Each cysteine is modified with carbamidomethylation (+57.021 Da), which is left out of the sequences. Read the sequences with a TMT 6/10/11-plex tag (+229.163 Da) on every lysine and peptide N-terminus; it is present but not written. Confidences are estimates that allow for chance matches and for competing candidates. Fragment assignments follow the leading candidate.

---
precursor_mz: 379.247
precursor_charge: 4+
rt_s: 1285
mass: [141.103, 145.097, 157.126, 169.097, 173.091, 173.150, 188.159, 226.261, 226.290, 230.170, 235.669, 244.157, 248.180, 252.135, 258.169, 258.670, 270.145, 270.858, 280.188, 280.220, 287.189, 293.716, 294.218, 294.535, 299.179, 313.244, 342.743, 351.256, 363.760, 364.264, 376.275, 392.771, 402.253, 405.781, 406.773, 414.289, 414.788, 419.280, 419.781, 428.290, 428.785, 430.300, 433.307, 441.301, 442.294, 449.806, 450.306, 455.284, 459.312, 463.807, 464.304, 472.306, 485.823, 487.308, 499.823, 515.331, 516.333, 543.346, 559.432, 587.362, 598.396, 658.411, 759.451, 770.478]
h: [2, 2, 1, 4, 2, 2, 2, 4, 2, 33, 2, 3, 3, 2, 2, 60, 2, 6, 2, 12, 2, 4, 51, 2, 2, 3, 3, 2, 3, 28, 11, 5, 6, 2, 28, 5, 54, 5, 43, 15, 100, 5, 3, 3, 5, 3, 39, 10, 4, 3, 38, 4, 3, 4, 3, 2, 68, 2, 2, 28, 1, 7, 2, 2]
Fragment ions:
141.10 → internal PA-CO
145.10 → internal AT-CO
169.10 → internal PA
173.09 → internal AT
230.17 → intact tag
252.14 → internal PAT-H2O
258.67 → y3(2+)
270.15 → internal PAT
294.22 → b1(2+)
342.74 → b2(2+)
376.28 → y1
419.78 → b4-H2O(2+)
428.79 → b4(2+)
441.30 → y2-H2O
459.31 → y2
464.30 → b5(2+)
499.82 → b6(2+)
516.33 → y3
559.43 → a1
658.41 → y5
759.45 → y6
Candidate: KPATAAGT[Dehydrated]K
Estimated confidence: highly likely, 90%
Not ruled out: n/a
Calculated monoisotopic mass: 1512.9596 Da | Matched intensity: 58% | Bond coverage: 8 of 8 | Order taken from the database: none

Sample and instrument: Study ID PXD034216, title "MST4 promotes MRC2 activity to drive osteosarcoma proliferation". In terms of species, the sample is from Homo sapiens. Digestion enzyme: trypsin. The fragmentation method was HCD, and the measurements were made on Orbitrap Fusion.